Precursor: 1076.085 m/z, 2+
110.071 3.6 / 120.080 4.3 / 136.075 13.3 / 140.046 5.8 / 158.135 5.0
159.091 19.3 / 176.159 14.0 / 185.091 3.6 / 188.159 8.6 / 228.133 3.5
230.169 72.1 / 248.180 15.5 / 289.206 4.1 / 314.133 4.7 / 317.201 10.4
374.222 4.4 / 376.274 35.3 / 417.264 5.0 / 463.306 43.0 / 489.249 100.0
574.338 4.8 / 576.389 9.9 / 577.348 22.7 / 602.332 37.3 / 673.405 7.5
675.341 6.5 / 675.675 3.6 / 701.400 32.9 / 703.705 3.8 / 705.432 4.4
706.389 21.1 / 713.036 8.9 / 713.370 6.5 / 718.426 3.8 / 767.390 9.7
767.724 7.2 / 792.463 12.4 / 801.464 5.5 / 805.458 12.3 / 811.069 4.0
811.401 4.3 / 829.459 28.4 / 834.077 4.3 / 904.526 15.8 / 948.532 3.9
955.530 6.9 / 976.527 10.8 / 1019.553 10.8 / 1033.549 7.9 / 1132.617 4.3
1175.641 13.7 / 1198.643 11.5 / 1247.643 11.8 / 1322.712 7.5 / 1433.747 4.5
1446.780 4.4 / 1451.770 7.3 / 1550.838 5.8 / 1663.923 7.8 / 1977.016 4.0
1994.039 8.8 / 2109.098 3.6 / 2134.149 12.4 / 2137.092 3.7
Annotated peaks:
120.08	Imm-F
228.13	int(VQ)
230.17	cleaved tag
289.21	a1
317.20	b1
374.22	b2
376.27	y1
463.31	y2
489.25	b3
574.34	a4
577.35	y3
602.33	b4
673.41	a5
701.40	b5
706.39	y4
801.46	a6
805.46	y5
829.46	b6
904.53	y6
948.53	a7
976.53	b7
1019.55	y7
1033.55	b8
1132.62	b9
1175.64	y9
1247.64	b10
1322.71	y10
1433.75	y11-NH3
Best hit: [TMT6plex]-SGDIVQFGVDVVENSK[TMT6plex] (0.99)
Theoretical neutral mass: 2150.1625 Da; Matched intensity: 67%; Cleavages seen: 15 of 15; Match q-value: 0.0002; From protein: Sarcolemmal membrane-associated protein (NEMVEDRAFT_v1g87786, A7RNL7); Location: 95-110; Residues the ladder does not order: none

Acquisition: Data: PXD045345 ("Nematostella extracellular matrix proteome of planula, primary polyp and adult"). Species of origin: Nematostella vectensis. Conditions of this sample: material: decellularized mesoglea (extracellular matrix). Cleaved with trypsin. Acquisition was done on Q Exactive.